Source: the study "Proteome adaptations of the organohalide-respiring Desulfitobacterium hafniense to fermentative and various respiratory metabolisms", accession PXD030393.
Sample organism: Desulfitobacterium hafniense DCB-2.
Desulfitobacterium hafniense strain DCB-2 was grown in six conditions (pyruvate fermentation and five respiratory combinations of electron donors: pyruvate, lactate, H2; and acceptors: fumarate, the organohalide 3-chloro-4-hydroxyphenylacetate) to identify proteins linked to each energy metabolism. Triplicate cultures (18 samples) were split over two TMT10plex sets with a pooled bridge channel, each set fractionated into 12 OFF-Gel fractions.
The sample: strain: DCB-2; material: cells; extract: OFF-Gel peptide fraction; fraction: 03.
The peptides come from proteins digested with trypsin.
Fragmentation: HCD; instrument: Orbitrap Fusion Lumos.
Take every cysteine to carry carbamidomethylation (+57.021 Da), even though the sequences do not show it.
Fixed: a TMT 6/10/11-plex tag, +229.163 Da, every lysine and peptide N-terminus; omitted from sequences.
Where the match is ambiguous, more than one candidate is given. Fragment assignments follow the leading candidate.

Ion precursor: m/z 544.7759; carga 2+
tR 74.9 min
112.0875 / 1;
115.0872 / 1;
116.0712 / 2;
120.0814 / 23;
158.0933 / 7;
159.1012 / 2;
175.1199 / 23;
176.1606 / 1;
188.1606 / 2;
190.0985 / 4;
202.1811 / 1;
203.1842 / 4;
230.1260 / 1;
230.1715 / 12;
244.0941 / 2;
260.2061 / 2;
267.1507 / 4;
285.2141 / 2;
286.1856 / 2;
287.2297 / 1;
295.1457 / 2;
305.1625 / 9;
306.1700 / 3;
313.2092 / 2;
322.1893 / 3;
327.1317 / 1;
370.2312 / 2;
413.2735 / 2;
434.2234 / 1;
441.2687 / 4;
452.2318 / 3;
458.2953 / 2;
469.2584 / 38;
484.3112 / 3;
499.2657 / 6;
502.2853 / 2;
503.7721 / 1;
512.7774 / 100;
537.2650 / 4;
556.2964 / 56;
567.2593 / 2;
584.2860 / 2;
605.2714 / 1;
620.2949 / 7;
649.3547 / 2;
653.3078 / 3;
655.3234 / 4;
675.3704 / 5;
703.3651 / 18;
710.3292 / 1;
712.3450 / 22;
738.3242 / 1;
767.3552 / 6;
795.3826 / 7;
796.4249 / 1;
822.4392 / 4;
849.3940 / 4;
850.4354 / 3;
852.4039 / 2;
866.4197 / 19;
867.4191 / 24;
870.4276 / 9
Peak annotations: y(1) = 175.1199; y(2) = 322.1893; y(3) = 469.2584; y(4) = 584.2860; y(5) = 655.3234; y(6) = 712.3450; b(4) = 620.2949; y(1)-NH3 = 158.0933; y(2)-NH3 = 305.1625; y(3)-NH3 = 452.2318; y(4)-NH3 = 567.2593; b(2)-CH4SO = 370.2312; b(3)-CH4SO = 441.2687; b(4)-CH4SO = 556.2964; b(5)-CH4SO = 703.3651; b(6)-CH4SO = 850.4354; parent-CH4SO++ = 512.7774; GAD internal = 244.0941; immonium R-NH3 = 112.0875; immonium F = 120.0814; cleaved tag = 230.1715
Best hit: M(ox)GADFFR
Reliability: secure, 99%
Precursor mass error: +4.5 ppm
Bond coverage: 6 of 6
Precursor neutral mass: 1087.537 Da